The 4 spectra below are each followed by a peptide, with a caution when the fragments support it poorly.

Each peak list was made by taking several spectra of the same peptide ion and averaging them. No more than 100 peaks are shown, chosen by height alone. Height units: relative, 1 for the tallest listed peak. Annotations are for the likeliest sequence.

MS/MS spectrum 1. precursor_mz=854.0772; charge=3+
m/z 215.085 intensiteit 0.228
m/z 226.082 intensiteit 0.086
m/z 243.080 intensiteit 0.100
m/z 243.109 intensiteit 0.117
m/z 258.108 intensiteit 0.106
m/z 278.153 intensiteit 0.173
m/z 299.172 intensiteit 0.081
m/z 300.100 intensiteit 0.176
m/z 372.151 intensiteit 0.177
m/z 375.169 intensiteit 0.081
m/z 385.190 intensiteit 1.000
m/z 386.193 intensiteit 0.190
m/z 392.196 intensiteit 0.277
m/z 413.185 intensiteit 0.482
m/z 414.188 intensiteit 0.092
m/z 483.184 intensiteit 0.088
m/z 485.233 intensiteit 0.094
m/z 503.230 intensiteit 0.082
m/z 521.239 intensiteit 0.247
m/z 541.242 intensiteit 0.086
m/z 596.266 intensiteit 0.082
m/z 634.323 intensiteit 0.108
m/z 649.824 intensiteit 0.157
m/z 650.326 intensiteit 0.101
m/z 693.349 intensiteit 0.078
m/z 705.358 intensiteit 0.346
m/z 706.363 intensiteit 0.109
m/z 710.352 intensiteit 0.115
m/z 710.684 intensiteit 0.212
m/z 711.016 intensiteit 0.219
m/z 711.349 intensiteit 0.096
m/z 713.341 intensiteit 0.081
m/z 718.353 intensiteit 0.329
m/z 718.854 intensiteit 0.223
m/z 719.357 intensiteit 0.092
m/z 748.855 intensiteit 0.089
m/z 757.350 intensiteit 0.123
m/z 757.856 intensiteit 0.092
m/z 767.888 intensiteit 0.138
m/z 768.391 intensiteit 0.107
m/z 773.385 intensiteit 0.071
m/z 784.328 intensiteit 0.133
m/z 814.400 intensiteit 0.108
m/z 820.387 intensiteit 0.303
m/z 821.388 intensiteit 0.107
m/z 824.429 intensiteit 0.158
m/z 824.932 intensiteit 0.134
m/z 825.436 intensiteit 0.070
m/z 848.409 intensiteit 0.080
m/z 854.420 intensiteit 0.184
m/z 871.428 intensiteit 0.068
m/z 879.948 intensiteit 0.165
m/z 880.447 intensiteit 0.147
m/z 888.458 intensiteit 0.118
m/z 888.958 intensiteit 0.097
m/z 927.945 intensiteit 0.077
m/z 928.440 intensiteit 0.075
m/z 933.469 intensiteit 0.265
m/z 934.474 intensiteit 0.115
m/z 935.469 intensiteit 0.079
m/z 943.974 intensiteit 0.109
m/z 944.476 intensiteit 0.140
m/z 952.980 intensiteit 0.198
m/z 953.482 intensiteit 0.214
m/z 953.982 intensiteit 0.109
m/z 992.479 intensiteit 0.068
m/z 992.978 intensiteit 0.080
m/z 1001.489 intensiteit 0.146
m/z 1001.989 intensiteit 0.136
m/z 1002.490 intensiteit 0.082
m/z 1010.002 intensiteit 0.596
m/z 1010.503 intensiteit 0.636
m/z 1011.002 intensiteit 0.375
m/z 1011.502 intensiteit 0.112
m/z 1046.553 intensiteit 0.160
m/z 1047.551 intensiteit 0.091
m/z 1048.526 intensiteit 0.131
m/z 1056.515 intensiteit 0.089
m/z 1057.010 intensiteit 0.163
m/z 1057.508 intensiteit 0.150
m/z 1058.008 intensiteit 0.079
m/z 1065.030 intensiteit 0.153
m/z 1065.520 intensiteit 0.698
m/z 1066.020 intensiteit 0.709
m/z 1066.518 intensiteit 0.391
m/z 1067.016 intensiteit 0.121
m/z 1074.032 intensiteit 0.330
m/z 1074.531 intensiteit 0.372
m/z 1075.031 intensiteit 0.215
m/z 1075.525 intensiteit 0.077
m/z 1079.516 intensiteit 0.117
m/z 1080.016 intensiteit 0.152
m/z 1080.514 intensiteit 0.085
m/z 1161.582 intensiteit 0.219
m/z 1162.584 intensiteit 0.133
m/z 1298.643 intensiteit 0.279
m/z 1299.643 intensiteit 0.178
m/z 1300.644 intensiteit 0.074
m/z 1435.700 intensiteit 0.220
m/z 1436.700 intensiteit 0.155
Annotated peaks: 278.15 y2 | 392.20 y3 | 521.24 y4 | 634.32 y5 | 705.36 y6 | 820.39 y7 | 933.47 y8 | 1046.55 y9 | 1161.58 y10 | 1298.64 y11 | 649.82 y11(2+) | 1435.70 y12 | 718.35 y12(2+) | 767.89 y13(2+) | 824.43 y14(2+) | 888.46 y15(2+) | 952.98 y16(2+) | 773.39 y20(3+) | 243.08 b2 | 300.10 b3 | 413.19 b4 | 541.24 b5 | 375.17 y3-NH3 | 503.23 y4-H2O | 879.95 y15-NH3(2+) | 943.97 y16-H2O(2+) | 1001.49 y17-H2O(2+) | 1065.52 y18-H2O(2+) | 215.09 a2 | 385.19 a4 | 848.41 prec-NH3(3+) | 258.11 int EQ | 299.17 int GIQ | 386.19 a4+i | 414.19 b4+i | 650.33 y11(2+)+i | 706.36 y6+i | 718.85 y12(2+)+i | 719.36 y12(2+)+2i | 768.39 y13(2+)+i | 821.39 y7+i | 824.93 y14(2+)+i | 825.44 y14(2+)+2i | 880.45 y15-NH3(2+)+i | 888.96 y15(2+)+i | 934.47 y8+i | 935.47 y8+2i | 944.48 y16-H2O(2+)+i | 953.48 y16(2+)+i | 953.98 y16(2+)+2i | 1001.99 y17-H2O(2+)+i | 1002.49 y17-H2O(2+)+2i | 1047.55 y9+i | 1066.02 y18-H2O(2+)+i | 1066.52 y18-H2O(2+)+2i | 1067.02 y18-H2O(2+)+3i | 1162.58 y10+i | 1299.64 y11+i | 1300.64 y11+2i | 1436.70 y12+i
Leading candidate: C(pyrocam)VGIQN(deam)EQLVHHDIIDAIENMK - 98%
Calculated mass: 2559.2098 Da
Protein match: ATP-dependent 6-phosphofructokinase isozyme 1 (pfkA, P0A796)
Stretches of unproven order: C1-V2, M21-K22

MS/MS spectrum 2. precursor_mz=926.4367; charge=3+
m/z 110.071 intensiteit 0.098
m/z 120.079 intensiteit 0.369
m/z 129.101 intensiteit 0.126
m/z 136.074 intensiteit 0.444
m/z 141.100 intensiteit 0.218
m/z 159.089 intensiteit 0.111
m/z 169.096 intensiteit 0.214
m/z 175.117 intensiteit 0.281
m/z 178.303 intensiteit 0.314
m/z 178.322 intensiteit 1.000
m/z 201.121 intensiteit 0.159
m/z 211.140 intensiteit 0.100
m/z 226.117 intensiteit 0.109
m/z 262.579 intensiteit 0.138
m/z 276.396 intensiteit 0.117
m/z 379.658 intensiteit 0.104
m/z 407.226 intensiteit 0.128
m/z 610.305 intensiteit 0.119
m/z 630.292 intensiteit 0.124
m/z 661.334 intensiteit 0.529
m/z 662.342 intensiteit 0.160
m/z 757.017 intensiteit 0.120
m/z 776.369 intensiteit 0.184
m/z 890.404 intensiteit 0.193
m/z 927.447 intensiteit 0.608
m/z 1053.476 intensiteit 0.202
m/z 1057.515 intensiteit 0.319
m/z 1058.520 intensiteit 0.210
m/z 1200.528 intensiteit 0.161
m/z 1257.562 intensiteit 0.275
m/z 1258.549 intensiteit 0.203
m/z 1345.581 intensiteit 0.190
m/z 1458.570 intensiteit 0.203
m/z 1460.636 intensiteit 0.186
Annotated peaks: 175.12 y1 | 661.33 y5 | 776.37 y6 | 890.40 y7 | 1053.48 y8 | 1200.53 y9 | 1257.56 y10 | 169.10 b2 | 1057.52 b10 | 141.10 a2 | 110.07 imm H | 120.08 imm F | 136.07 imm Y | 662.34 y5+i | 1058.52 b10+i | 1258.55 y10+i
Leading candidate: APVSVQNFVN(deam)YVNSGFYNN(deam)TTFHR - 45% / APVSVQN(deam)FVNYVNSGFYNN(deam)TTFHR - 35% / APVSVQNFVNYVN(deam)SGFYNN(deam)TTFHR - 10%

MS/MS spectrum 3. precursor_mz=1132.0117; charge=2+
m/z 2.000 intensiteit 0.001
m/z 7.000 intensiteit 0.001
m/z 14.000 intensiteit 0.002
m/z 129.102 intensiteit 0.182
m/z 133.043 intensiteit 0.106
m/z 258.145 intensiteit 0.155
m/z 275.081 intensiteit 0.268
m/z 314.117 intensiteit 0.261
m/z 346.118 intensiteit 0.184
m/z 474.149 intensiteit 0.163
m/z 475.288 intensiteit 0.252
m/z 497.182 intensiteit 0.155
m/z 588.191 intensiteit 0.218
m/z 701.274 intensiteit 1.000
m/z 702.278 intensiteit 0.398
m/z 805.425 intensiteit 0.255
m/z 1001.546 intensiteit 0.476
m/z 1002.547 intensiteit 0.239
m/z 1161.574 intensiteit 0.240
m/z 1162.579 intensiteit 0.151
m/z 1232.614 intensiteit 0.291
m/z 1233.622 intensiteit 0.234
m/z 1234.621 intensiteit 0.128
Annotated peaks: 475.29 y4 | 805.43 y7 | 1001.55 y9 | 1161.57 y10 | 1232.61 y11 | 314.12 b3 | 474.15 b4 | 588.19 b5 | 701.27 b6 | 129.10 y1-H2O | 258.15 y2-NH3 | 275.08 int C(cam)N | 346.12 int AC(cam)N | 133.04 imm C(cam) | 702.28 b6+i | 1002.55 y9+i | 1162.58 y10+i | 1233.62 y11+i | 1234.62 y11+2i
Leading candidate: C(pyrocam)VAC(cam)NLC(cam)AVAC(cam)PVGC(cam)ISLQK - 90%
Calculated mass: 2262.0088 Da
Protein match: NADH-quinone oxidoreductase subunit I (nuoI, P0AFD6)
Stretches of unproven order: C1-A3, C7-V9, P12-V13, G14-I16, S17-K20

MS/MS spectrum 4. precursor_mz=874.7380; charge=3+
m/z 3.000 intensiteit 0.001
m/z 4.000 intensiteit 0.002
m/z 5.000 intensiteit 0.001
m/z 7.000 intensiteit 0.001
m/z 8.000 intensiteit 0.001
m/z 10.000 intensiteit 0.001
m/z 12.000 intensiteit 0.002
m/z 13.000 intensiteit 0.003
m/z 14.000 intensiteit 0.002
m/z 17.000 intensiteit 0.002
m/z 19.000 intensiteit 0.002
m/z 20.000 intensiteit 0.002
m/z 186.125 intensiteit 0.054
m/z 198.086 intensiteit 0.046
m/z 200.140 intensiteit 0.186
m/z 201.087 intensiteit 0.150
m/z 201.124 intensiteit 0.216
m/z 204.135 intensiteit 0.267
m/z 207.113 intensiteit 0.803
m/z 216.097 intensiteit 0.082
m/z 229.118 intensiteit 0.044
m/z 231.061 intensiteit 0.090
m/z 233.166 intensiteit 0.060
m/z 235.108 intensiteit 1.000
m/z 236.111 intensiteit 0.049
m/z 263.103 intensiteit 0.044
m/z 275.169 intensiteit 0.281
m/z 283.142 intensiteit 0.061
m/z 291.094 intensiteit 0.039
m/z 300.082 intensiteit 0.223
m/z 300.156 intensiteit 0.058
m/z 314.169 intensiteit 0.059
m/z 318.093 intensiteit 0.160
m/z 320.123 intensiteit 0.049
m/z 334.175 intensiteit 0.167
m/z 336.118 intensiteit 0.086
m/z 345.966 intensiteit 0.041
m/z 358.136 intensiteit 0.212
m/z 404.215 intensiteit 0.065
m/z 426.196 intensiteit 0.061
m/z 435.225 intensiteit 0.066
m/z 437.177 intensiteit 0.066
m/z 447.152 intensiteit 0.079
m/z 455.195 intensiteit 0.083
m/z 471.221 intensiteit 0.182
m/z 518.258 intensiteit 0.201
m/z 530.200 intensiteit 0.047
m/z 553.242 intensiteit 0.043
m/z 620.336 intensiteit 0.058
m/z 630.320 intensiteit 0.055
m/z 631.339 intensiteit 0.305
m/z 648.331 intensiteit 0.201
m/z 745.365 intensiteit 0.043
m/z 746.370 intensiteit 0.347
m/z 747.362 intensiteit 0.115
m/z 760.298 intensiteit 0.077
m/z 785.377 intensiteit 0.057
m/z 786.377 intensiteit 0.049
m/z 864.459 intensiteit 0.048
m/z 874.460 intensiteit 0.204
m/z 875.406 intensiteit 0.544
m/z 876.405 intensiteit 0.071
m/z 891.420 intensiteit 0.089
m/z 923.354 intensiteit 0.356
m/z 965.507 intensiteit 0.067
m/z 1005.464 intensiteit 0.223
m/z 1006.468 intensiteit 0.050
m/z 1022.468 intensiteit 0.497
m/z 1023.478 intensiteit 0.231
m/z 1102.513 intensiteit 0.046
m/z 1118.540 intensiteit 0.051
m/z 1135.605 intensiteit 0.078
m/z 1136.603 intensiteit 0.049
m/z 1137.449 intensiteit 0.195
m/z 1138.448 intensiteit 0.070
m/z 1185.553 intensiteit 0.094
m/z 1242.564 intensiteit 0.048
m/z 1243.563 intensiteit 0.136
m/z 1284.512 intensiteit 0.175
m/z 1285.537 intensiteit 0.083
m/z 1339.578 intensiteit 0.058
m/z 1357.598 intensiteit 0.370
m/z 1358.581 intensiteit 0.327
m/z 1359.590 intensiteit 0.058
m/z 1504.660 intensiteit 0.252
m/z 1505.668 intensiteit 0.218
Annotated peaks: 204.14 y2 | 275.17 y3 | 404.22 y4 | 518.26 y5 | 631.34 y6 | 746.37 y7 | 1022.47 y9 | 1185.55 y10 | 1242.56 y11 | 1357.60 y12 | 1504.66 y13 | 235.11 b2 | 334.18 b3 | 435.23 b4 | 648.33 b7 | 891.42 b9 | 1005.46 b10 | 1118.54 b11 | 186.13 y2-H2O | 1339.58 y12-H2O | 630.32 b7-H2O | 745.37 b8-H2O | 207.11 a2 | 620.34 a7 | 198.09 int TGG-H2O | 201.09 int EA | 201.12 int VT | 216.10 int TGG | 229.12 int DL | 263.10 int FN(deam) | 320.12 int FN(deam)G | 336.12 int N(deam)GY | 358.14 int N(deam)QN | 471.22 int N(deam)QNI | 236.11 b2+i | 747.36 y7+i | 1006.47 b10+i | 1023.48 y9+i | 1358.58 y12+i | 1359.59 y12+2i | 1505.67 y13+i
Leading candidate: AYVTGGVN(deam)QNIFN(deam)GYFEDLNEAGK - 75% / AYVTGGVNQN(deam)IFN(deam)GYFEDLNEAGK - 20%
Protein match: N-acetylneuraminate epimerase (nanM, P39371)

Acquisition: This sample is of Escherichia coli origin. Fragmentation technique: HCD.